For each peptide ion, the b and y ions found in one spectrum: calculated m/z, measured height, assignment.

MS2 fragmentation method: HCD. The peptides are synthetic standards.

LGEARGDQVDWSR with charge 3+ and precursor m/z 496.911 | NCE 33
picco 171.113 int. 10 b2
picco 175.119 int. 14 y1
picco 262.151 int. 4 y2
picco 414.204 int. 3 b8++
picco 448.230 int. 27 y3
picco 563.257 int. 21 y4
picco 595.289 int. 23 y10++
picco 659.810 int. 23 y11++
picco 662.326 int. 7 y5
picco 688.321 int. 100 y12++
picco 699.342 int. 6 b7
picco 790.384 int. 4 y6
picco 827.401 int. 9 b8

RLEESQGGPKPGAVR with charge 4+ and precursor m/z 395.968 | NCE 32
picco 175.119 int. 11 y1
picco 200.121 int. 1 b3++
picco 242.154 int. 2 y7+++
picco 250.153 int. 9 y5++
picco 261.161 int. 1 y8+++
picco 264.642 int. 1 b4++
picco 270.192 int. 18 b2
picco 274.187 int. 2 y2
picco 308.158 int. 2 b5++
picco 314.200 int. 2 y6++
picco 345.224 int. 2 y3
picco 362.727 int. 6 y7++
picco 372.188 int. 1 b6++
picco 391.238 int. 10 y8++
picco 399.235 int. 34 b3
picco 400.698 int. 1 b7++
picco 402.246 int. 13 y4
picco 419.748 int. 58 y9++
picco 483.778 int. 3 y10++
picco 499.299 int. 100 y5
picco 527.294 int. 4 y11++
picco 528.278 int. 35 b4
picco 615.310 int. 14 b5
picco 627.394 int. 5 y6
picco 724.446 int. 3 y7
picco 743.368 int. 1 b6
picco 781.468 int. 1 y8
picco 838.489 int. 1 y9
picco 857.411 int. 1 b8

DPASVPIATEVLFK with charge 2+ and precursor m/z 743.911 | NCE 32
picco 147.113 int. 2 y1
picco 213.087 int. 16 b2
picco 284.124 int. 26 b3
picco 294.181 int. 4 y2
picco 371.156 int. 26 b4
picco 407.265 int. 5 y3
picco 470.225 int. 7 b5
picco 506.334 int. 7 y4
picco 509.303 int. 6 y9++
picco 558.837 int. 1 y10++
picco 635.376 int. 3 y5
picco 680.361 int. 1 b7
picco 736.424 int. 5 y6
picco 751.398 int. 1 b8
picco 807.461 int. 10 y7
picco 852.446 int. 1 b9
picco 920.545 int. 3 y8
picco 1017.598 int. 100 y9
picco 1116.666 int. 8 y10
picco 1203.698 int. 9 y11
picco 1274.735 int. 3 y12

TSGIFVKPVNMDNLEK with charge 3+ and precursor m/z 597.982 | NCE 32
picco 147.113 int. 13 y1
picco 189.087 int. 36 b2
picco 246.108 int. 22 b3
picco 276.155 int. 7 y2
picco 359.193 int. 6 b4
picco 503.282 int. 12 y4
picco 506.261 int. 2 b5
picco 530.261 int. 14 y9++
picco 594.308 int. 46 y10++
picco 605.329 int. 2 b6
picco 618.309 int. 9 y5
picco 643.842 int. 9 y11++
picco 645.332 int. 1 b12++
picco 717.376 int. 42 y12++
picco 749.350 int. 8 y6
picco 773.919 int. 6 y13++
picco 802.429 int. 31 y14++
picco 845.945 int. 14 y15++
picco 863.393 int. 16 y7
picco 962.461 int. 5 y8
picco 1059.514 int. 100 y9
picco 1187.609 int. 15 y10
picco 1286.677 int. 4 y11
picco 1433.746 int. 1 y12

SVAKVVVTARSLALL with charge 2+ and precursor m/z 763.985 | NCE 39
picco 132.102 int. 5 y1
picco 187.108 int. 47 b2
picco 245.186 int. 5 y2
picco 258.145 int. 10 b3
picco 386.240 int. 9 b4
picco 428.269 int. 3 b9++
picco 485.308 int. 36 b5
picco 549.835 int. 2 b11++
picco 584.377 int. 8 b6
picco 672.440 int. 5 y6
picco 743.477 int. 12 y7
picco 784.493 int. 3 b8
picco 844.525 int. 28 y8
picco 943.594 int. 52 y9
picco 1042.662 int. 100 y10
picco 1098.663 int. 2 b11
picco 1141.730 int. 75 y11
picco 1269.825 int. 13 y12
picco 1282.784 int. 3 b13
picco 1340.862 int. 11 y13

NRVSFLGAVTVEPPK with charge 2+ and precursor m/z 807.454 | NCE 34
picco 147.113 int. 14 y1
picco 244.166 int. 45 y2
picco 271.151 int. 3 b2
picco 341.218 int. 100 y3
picco 423.235 int. 5 b8++
picco 470.261 int. 3 y4
picco 523.293 int. 10 b10++
picco 579.332 int. 2 y11++
picco 717.404 int. 4 b6
picco 774.426 int. 4 b7
picco 845.463 int. 13 b8
picco 944.531 int. 11 b9
picco 1045.579 int. 14 b10
picco 1144.647 int. 8 b11
picco 1273.690 int. 65 b12
picco 1370.743 int. 3 b13

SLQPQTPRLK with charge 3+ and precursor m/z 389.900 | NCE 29
picco 147.113 int. 7 y1
picco 201.123 int. 23 b2
picco 257.179 int. 2 y4++
picco 260.197 int. 2 y2
picco 307.703 int. 3 y5++
picco 329.182 int. 4 b3
picco 371.732 int. 4 y6++
picco 416.298 int. 2 y3
picco 420.259 int. 100 y7++
picco 484.288 int. 4 y8++
picco 513.351 int. 38 y4
picco 614.398 int. 29 y5
picco 742.457 int. 18 y6
picco 839.510 int. 4 y7

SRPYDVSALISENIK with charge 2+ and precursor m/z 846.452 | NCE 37
picco 147.113 int. 52 y1
picco 244.140 int. 16 b2
picco 260.197 int. 28 y2
picco 374.240 int. 17 y3
picco 438.714 int. 19 b8++
picco 495.256 int. 12 b9++
picco 590.314 int. 9 y5
picco 619.283 int. 48 b5
picco 718.352 int. 11 b6
picco 805.384 int. 15 b7
picco 876.421 int. 73 b8
picco 989.505 int. 100 b9
picco 1102.589 int. 33 b10
picco 1189.621 int. 15 b11
picco 1318.664 int. 39 b12
picco 1432.707 int. 53 b13

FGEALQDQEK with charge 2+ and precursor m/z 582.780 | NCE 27
picco 147.113 int. 13 y1
picco 205.097 int. 100 b2
picco 276.155 int. 10 y2
picco 324.153 int. 3 y5++
picco 334.140 int. 75 b3
picco 380.695 int. 8 y6++
picco 404.214 int. 16 y3
picco 405.177 int. 48 b4
picco 416.214 int. 4 y7++
picco 480.735 int. 6 y8++
picco 509.246 int. 4 y9++
picco 518.261 int. 12 b5
picco 519.241 int. 55 y4
picco 646.320 int. 4 b6
picco 647.299 int. 78 y5
picco 760.384 int. 77 y6
picco 831.421 int. 77 y7
picco 889.405 int. 1 b8
picco 960.463 int. 30 y8
picco 1017.485 int. 58 y9

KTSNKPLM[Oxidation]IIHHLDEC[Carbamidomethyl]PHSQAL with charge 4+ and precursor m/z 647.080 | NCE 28
picco 132.102 int. 40 y1
picco 203.139 int. 23 y2
picco 230.150 int. 9 b2
picco 331.198 int. 8 y3
picco 418.230 int. 13 y4
picco 458.750 int. 8 b8++
picco 472.931 int. 35 b12+++
picco 510.626 int. 19 b13+++
picco 515.292 int. 8 b9++
picco 548.968 int. 22 b14+++
picco 555.289 int. 10 y5
picco 559.320 int. 16 b5
picco 640.363 int. 98 b11++
picco 645.326 int. 15 b16+++
picco 652.341 int. 26 y6
picco 653.796 int. 33 y11++
picco 676.333 int. 16 y17+++
picco 708.893 int. 31 b12++
picco 719.031 int. 10 y18+++
picco 722.325 int. 10 y12++
picco 723.363 int. 28 b18+++
picco 752.374 int. 35 b19+++
picco 786.056 int. 45 y20+++
picco 795.060 int. 13 b20+++
picco 812.372 int. 10 y7
picco 818.739 int. 49 b21+++
picco 819.739 int. 100 y21+++
picco 835.409 int. 12 y14++
picco 908.927 int. 16 y15++
picco 941.415 int. 12 y8
picco 967.485 int. 11 b16++
picco 1013.995 int. 34 y17++
picco 1056.442 int. 34 y9
picco 1169.526 int. 17 y10

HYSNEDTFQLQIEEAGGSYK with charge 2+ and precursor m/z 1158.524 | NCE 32
picco 147.113 int. 11 y1
picco 301.130 int. 100 b2
picco 310.176 int. 14 y2
picco 388.162 int. 9 b3
picco 397.208 int. 11 y3
picco 454.230 int. 13 y4
picco 502.204 int. 5 b4
picco 511.251 int. 35 y5
picco 582.288 int. 35 y6
picco 618.270 int. 3 b10++
picco 631.247 int. 14 b5
picco 682.299 int. 2 b11++
picco 711.331 int. 24 y7
picco 738.841 int. 3 b12++
picco 746.274 int. 21 b6
picco 840.373 int. 38 y8
picco 847.322 int. 9 b7
picco 953.457 int. 31 y9
picco 994.390 int. 14 b8
picco 1081.516 int. 22 y10
picco 1122.449 int. 22 b9
picco 1194.600 int. 22 y11
picco 1235.533 int. 19 b10
picco 1322.659 int. 13 y12
picco 1363.591 int. 18 b11
picco 1469.727 int. 10 y13
picco 1476.675 int. 8 b12
picco 1570.775 int. 11 y14
picco 1605.718 int. 4 b13
picco 1685.802 int. 5 y15
picco 1734.761 int. 5 b14
picco 1805.798 int. 3 b15
picco 1814.844 int. 3 y16
picco 1928.887 int. 3 y17

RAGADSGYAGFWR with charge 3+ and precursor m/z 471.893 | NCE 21
picco 175.119 int. 3 y1
picco 254.637 int. 5 y3++
picco 279.635 int. 1 b6++
picco 283.148 int. 3 y4++
picco 308.146 int. 3 b7++
picco 318.666 int. 17 y5++
picco 356.204 int. 2 b4
picco 361.198 int. 12 y2
picco 389.678 int. 12 b8++
picco 400.198 int. 7 y6++
picco 425.196 int. 10 b9++
picco 428.709 int. 1 y7++
picco 453.707 int. 2 b10++
picco 471.231 int. 28 b5
picco 508.267 int. 17 y3
picco 558.263 int. 7 b6
picco 565.288 int. 100 y4
picco 615.284 int. 91 b7
picco 620.281 int. 1 b12++
picco 636.325 int. 70 y5
picco 778.348 int. 53 b8
picco 799.389 int. 8 y6
picco 849.385 int. 3 b9
picco 856.410 int. 2 y7
picco 906.406 int. 4 b10

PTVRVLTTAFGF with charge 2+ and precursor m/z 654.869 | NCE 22
picco 166.086 int. 27 y1
picco 199.108 int. 3 b2
picco 223.108 int. 65 y2
picco 298.176 int. 1 b3
picco 370.176 int. 68 y3
picco 384.242 int. 3 b7++
picco 434.766 int. 12 b8++
picco 441.213 int. 15 y4
picco 454.277 int. 4 b4
picco 470.285 int. 85 b9++
picco 542.261 int. 12 y5
picco 543.819 int. 81 b10++
picco 553.346 int. 5 b5
picco 572.330 int. 90 b11++
picco 643.309 int. 19 y6
picco 666.430 int. 33 b6
picco 756.393 int. 3 y7
picco 767.477 int. 18 b7
picco 855.461 int. 1 y8
picco 868.525 int. 19 b8
picco 939.562 int. 100 b9
picco 1011.562 int. 1 y9
picco 1086.631 int. 41 b10
picco 1110.631 int. 3 y10
picco 1143.652 int. 15 b11
picco 1211.678 int. 2 y11